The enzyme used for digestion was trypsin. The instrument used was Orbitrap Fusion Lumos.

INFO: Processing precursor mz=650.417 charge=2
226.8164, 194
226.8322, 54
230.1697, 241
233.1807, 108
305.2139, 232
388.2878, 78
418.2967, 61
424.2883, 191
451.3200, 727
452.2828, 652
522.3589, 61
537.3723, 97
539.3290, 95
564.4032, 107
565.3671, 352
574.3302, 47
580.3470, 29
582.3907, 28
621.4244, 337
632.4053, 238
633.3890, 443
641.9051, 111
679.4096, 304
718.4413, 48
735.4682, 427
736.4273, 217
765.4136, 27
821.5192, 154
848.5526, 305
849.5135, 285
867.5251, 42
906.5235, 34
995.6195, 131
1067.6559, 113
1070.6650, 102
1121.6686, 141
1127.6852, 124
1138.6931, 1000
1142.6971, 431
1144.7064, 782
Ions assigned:
451.3200  y1
564.4032  y2
621.4244  y3
735.4682  y5
848.5526  y6
452.2828  b1
565.3671  b2
679.4096  b4
736.4273  b5
849.5135  b6
718.4413  y5-17
424.2883  a1
537.3723  a2
821.5192  a6
641.9051  precursor-17(2+)
305.2139  tag ion
Leading candidate: (+304.21)-FIGGGLK(+304.21) (secure, 98%)
Chemical formula: C49[13C]14H104N10[15N]4O14 | Intensity explained: 50% | Bond coverage: 5 of 6 | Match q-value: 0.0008 | Neutral mass: 1298.819 Da